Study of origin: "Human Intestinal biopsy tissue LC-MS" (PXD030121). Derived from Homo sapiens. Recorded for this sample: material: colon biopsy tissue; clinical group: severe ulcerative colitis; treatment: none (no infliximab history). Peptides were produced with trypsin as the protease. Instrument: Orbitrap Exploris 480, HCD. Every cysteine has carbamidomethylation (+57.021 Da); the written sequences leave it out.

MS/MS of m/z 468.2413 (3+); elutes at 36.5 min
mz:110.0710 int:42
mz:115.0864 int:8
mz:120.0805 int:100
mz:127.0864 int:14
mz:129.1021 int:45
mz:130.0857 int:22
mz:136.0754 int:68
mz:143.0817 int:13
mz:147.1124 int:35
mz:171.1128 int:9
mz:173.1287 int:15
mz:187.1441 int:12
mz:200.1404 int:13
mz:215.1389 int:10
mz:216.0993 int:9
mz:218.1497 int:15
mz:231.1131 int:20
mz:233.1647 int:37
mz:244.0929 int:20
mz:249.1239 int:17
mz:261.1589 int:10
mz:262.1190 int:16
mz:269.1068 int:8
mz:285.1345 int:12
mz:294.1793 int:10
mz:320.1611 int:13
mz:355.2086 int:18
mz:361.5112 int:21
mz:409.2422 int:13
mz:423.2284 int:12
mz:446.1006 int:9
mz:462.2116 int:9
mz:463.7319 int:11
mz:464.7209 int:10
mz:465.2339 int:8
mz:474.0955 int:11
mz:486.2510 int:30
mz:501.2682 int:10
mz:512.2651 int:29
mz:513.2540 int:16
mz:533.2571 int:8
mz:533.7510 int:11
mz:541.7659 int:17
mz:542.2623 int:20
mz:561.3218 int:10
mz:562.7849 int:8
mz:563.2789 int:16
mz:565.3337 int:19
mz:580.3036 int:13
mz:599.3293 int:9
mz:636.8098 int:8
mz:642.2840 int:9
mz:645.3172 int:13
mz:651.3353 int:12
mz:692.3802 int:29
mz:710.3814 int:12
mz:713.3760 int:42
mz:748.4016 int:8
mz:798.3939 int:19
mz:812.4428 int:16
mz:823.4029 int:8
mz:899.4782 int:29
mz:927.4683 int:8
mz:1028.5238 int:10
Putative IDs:
* IFNESVNIMHAK, 0.99
Modified residues: none | Chemical formula: C62H99N17O18S | Calculated monoisotopic mass: 1401.7075 Da | Precursor mass error: -3.8 ppm | Explained intensity: 43% | Precursor neutral mass: 1401.702 Da | Order not shown by the fragments: none
Peak identities: 110.0710: immonium H, 120.0805: immonium F, 129.1021: y1-18, 130.0857: y1-17, 147.1124: y1, 200.1404: y2-18, 218.1497: y2, 233.1647: a2, 261.1589: b2, 355.2086: y3, 486.2510: y4, 562.7849: y10-18^2, 599.3293: y5, 636.8098: y11-17^2, 645.3172: y11^2, 713.3760: y6, 812.4428: y7, 899.4782: y8, 1028.5238: y9